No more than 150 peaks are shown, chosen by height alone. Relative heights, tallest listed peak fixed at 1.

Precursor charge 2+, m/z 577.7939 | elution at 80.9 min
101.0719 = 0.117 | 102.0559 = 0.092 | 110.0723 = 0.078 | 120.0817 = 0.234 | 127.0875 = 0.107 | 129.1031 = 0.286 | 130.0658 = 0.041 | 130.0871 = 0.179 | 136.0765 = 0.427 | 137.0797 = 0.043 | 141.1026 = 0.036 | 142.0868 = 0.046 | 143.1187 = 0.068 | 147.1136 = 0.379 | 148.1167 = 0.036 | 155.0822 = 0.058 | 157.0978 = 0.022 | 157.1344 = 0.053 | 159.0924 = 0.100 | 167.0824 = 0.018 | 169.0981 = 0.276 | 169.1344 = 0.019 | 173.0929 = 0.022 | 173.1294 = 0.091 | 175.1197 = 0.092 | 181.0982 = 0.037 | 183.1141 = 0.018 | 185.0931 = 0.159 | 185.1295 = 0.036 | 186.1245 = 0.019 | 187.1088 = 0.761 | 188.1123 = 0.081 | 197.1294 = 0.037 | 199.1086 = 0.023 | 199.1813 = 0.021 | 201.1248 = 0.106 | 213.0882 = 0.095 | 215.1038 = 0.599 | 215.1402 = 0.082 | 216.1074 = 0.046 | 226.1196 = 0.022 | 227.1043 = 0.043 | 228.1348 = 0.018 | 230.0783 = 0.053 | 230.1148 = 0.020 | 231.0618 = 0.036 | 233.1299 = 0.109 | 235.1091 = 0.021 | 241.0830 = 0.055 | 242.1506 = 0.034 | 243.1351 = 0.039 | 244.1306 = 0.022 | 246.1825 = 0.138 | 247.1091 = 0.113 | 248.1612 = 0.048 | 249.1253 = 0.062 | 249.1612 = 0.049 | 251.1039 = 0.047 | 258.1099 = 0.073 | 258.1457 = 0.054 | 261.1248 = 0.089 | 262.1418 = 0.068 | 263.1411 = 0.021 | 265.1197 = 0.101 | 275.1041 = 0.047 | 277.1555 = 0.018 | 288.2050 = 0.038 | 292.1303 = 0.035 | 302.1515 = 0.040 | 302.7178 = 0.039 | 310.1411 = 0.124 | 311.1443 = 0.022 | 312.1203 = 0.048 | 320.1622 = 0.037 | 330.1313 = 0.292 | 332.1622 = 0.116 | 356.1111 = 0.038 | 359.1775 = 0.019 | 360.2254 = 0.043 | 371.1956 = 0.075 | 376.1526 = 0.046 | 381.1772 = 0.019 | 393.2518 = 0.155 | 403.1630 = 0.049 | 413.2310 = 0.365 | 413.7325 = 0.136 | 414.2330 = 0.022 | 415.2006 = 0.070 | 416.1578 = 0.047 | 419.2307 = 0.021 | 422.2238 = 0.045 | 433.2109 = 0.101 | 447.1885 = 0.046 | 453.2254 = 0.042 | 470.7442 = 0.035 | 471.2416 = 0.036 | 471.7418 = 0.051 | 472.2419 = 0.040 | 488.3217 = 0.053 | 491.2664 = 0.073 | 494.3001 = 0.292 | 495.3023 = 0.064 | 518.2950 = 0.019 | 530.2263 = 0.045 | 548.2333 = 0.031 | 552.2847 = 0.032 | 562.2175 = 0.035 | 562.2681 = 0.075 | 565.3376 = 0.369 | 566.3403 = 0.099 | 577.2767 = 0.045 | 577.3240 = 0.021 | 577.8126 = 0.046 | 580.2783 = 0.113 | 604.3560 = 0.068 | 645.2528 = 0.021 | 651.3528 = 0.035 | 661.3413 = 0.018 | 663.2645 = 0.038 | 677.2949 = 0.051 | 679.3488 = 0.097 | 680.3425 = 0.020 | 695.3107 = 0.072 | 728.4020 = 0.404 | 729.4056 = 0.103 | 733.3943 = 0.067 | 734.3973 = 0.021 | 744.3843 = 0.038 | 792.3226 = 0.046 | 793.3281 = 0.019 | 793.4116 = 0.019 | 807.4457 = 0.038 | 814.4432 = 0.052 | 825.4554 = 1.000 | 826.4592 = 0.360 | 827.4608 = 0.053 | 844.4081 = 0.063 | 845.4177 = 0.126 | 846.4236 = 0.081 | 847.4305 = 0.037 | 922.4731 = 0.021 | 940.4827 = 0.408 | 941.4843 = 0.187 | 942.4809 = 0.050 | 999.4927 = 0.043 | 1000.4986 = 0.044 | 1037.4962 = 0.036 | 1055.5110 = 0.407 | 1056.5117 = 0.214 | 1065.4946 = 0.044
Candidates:
#1 VDDPYATFVK | high
Formula: C54H79N11O17 | Calculated mass: 1153.5655 Da | Error: +6.7 ppm | Intensity explained: 66% | Protein match: Cofilin-1 (CFL1, P23528) | Residues: 64-73 | Organism: Homo sapiens
Peak identities: y7 (825.4554), a2 (187.1088), b2 (215.1038), immonium Y (136.0765), y8 (940.4827), y9 (1055.5110), y6 (728.4020), y1 (147.1136), y5 (565.3376), y7^2 (413.2310), y7 iso1 (826.4592), b3 (330.1313), y4 (494.3001), y1-18 (129.1031), immonium F (120.0817), y9 iso1 (1056.5117), y8 iso1 (941.4843), y1-17 (130.0871), int DP-28 (185.0931), y3 (393.2518), y2 (246.1825), y7^2 iso1 (413.7325), int PYA (332.1622), int PYATF (580.2783), int PY-28 (233.1299), y6 iso1 (729.4056), int PYAT (433.2109), y5 iso1 (566.3403), int PYATFV (679.3488), int DP (213.0882), int PY (261.1248), a2 iso1 (188.1123), y4 iso1 (495.3023), int TF (249.1253), int AT-18 (155.0822), y7 iso2 (827.4608), y8 iso2 (942.4809), b3-18 (312.1203), int DPYA (447.1885), b2 iso1 (216.1074), int DPY (376.1526), immonium Y iso1 (137.0797), int ATF-18 (302.1515), y7-18 (807.4457), int ATF (320.1622), y8^2 iso1 (471.2416), y9-18 (1037.4962), int DD (231.0618), y1 iso1 (148.1167), y8^2 (470.7442), int AT (173.0929), y7^2 iso2 (414.2330), int ATFV (419.2307), int YA (235.1091), y8-18 (922.4731)

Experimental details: Sample from Homo sapiens. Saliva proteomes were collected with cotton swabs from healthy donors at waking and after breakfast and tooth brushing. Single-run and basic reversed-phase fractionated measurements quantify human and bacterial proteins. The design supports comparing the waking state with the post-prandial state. Sample conditions: material: saliva; clinical group: healthy; fraction: 2. The data were collected using HCD fragmentation.